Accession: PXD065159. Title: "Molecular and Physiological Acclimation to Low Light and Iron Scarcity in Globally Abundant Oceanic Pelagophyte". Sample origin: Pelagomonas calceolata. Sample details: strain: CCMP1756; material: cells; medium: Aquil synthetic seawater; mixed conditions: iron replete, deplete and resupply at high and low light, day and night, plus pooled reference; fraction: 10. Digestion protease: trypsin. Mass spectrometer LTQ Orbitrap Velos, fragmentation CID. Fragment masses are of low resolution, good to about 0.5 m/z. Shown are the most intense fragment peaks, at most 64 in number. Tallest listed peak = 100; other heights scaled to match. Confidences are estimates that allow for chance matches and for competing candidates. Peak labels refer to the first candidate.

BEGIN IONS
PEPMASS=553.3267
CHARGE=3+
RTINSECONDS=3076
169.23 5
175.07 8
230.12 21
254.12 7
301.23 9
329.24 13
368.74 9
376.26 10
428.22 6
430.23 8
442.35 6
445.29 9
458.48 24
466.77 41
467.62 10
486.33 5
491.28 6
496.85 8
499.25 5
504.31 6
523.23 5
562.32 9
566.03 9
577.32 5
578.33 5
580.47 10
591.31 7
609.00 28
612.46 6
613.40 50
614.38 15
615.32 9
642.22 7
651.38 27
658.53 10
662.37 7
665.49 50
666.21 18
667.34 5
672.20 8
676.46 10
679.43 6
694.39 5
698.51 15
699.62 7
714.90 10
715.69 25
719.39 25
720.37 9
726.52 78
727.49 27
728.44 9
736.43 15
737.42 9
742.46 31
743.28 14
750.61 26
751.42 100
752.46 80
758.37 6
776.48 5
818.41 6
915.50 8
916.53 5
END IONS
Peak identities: 175.07 (y1), 445.29 (y4), 679.43 (y6), 736.43 (y7), 368.74 (y7²⁺), 466.77 (y9²⁺), 523.23 (y10²⁺), 580.47 (y12²⁺), 609.00 (y13²⁺), 665.49 (y14²⁺), 329.24 (b1), 442.35 (b2), 499.25 (b3), 613.40 (b5), 726.52 (b6), 742.46 (b14²⁺), 428.22 (y4-NH3), 591.31 (y5-NH3), 662.37 (y6-NH3), 818.41 (y8-NH3), 915.50 (y9-NH3), 301.23 (a1), 698.51 (a6), 614.38 (b5 M+1), 727.49 (b6 M+1), 737.42 (y7 M+1), 916.53 (y9-NH3 M+1)
Call: (tmt)-VIGGGLPVGAYGGRR, probability 0.99
Theoretical neutral mass: 1656.9627 Da | Error: -2.6 ppm | Explained intensity: 46% | Cleavages seen: 9 of 14 | Protein's organism: Pelagomonas calceolata | Observed mass: 1656.958 Da